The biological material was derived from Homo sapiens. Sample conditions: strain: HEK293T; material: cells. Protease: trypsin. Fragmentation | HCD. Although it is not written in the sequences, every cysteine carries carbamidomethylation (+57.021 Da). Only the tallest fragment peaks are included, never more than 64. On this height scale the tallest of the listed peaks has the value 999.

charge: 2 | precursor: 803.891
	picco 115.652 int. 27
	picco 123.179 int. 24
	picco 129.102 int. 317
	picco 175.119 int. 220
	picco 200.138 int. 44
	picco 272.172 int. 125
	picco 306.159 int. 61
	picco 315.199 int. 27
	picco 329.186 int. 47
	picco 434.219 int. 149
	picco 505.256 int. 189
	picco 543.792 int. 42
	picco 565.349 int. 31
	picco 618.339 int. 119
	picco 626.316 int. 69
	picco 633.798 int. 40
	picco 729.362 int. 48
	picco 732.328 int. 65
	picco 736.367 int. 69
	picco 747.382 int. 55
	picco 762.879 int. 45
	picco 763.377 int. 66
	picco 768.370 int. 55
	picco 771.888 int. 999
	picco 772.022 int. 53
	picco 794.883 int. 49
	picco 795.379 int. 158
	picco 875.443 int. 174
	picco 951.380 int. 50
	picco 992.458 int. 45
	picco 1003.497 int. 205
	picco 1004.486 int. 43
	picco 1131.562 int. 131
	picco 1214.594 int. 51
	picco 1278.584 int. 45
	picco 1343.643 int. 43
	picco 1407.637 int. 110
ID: AKEM[Oxidation]QQQELAQMR
Estimated confidence: 99%
Mods: oxidation on M4
Formula: C64H111N21O23S2
Explained intensity: 74%
Source protein: Transcription initiation factor TFIID subunit 4 (TAF4, O00268)
Protein positions: 988-1000
Organism: Homo sapiens
Observed mass: 1605.767 Da
Residues the ladder does not order: none
What each peak is: 771.888 is p-CH4SO²⁺, 175.119 is y1, 1003.497 is y8, 505.256 is y4, 875.443 is y7, 795.379 is p-NH3²⁺, 434.219 is y3, 1131.562 is y9, 618.339 is y5, 1407.637 is y11, 736.367 is y12-CH4SO²⁺, 732.328 is b6, 306.159 is y2, 768.370 is y12²⁺, 747.382 is y6, 1214.594 is y10-CH4SO, 794.883 is p-H2O²⁺, 329.186 is b3, 1278.584 is y10, 200.138 is b2, 1343.643 is y11-CH4SO